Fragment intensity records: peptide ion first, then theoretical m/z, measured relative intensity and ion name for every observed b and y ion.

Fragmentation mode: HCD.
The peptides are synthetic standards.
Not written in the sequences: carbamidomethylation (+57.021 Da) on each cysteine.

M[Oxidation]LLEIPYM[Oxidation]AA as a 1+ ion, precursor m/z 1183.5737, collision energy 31
261.127: 32 (b2),
308.127: 32 (y3),
374.211: 34 (b3),
471.191: 6 (y4),
503.253: 45 (b4),
568.244: 100 (y5),
616.337: 7 (b5),
681.328: 10 (y6)

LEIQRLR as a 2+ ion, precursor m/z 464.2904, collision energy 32
175.119: 60 (y1),
243.134: 70 (b2),
286.685: 4 (y4++),
288.203: 14 (y2),
320.692: 1 (b5++),
343.227: 100 (y5++),
356.218: 4 (b3),
407.748: 30 (y6++),
444.304: 5 (y3),
484.277: 2 (b4),
572.363: 10 (y4),
640.378: 34 (b5),
685.447: 16 (y5),
753.462: 16 (b6),
814.489: 8 (y6)

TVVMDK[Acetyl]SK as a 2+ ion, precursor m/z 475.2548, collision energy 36
147.113: 8 (y1),
201.123: 73 (b2),
234.145: 23 (y2),
300.192: 4 (b3),
404.250: 46 (y3),
519.277: 52 (y4),
650.318: 71 (y5),
749.386: 100 (y6),
848.455: 2 (y7)

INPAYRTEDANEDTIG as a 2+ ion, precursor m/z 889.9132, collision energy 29
189.123: 42 (y2),
228.134: 100 (b2),
290.171: 14 (y3),
325.187: 8 (b3),
396.224: 12 (b4),
559.287: 6 (b5),
687.818: 14 (b12++),
715.389: 10 (b6),
745.331: 25 (b13++),
776.350: 18 (y14++),
795.855: 49 (b14++),
833.371: 21 (y15++),
945.479: 25 (b8),
1060.506: 43 (b9),
1131.543: 39 (b10),
1245.586: 53 (b11),
1374.628: 36 (b12),
1383.602: 15 (y12),
1454.639: 8 (y13),
1489.655: 49 (b13),
1551.692: 60 (y14),
1590.703: 39 (b14)

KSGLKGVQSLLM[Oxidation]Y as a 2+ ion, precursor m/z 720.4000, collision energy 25
329.117: 100 (y2),
386.240: 8 (b4),
442.201: 33 (y3),
499.803: 17 (b10++),
514.335: 17 (b5),
556.345: 33 (b11++),
629.863: 100 (b12++),
670.425: 17 (b7),
798.483: 17 (b8),
998.599: 33 (b10),
1111.683: 58 (b11)

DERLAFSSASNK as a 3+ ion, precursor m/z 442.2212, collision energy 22
131.081: 2 (y2++),
147.113: 4 (y1),
210.116: 2 (y4++),
245.077: 3 (b2),
253.632: 14 (y5++),
257.635: 2 (b4++),
261.156: 5 (y2),
293.153: 15 (b5++),
297.148: 25 (y6++),
348.188: 26 (y3),
366.687: 12 (b6++),
370.682: 17 (y7++),
410.203: 18 (b7++),
419.225: 48 (y4),
453.719: 2 (b8++),
489.238: 2 (b9++),
506.257: 76 (y5),
514.262: 15 (b4),
540.793: 9 (y10++),
585.299: 100 (b5),
593.289: 77 (y6),
605.315: 2 (y11++),
732.367: 40 (b6),
740.357: 14 (y7),
819.400: 8 (b7),
906.432: 2 (b8)

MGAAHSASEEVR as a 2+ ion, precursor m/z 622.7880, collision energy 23
175.119: 11 (y1),
189.069: 5 (b2),
260.106: 22 (b3),
274.187: 64 (y2),
331.143: 18 (b4),
403.230: 10 (y3),
457.720: 69 (y8++),
468.202: 59 (b5),
493.239: 39 (y9++),
528.757: 22 (y10++),
532.273: 4 (y4),
555.234: 22 (b6),
557.268: 28 (y11++),
619.305: 19 (y5),
626.271: 12 (b7),
690.342: 33 (y6),
713.304: 4 (b8),
777.374: 100 (y7),
842.346: 7 (b9),
914.433: 49 (y8),
971.389: 42 (b10),
985.470: 6 (y9),
1070.457: 11 (b11)

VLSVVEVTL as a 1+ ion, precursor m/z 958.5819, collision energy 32
213.160: 57 (b2),
233.150: 28 (y2),
300.192: 92 (b3),
332.218: 11 (y3),
399.260: 100 (b4),
498.329: 46 (b5),
627.371: 72 (b6),
726.440: 15 (b7)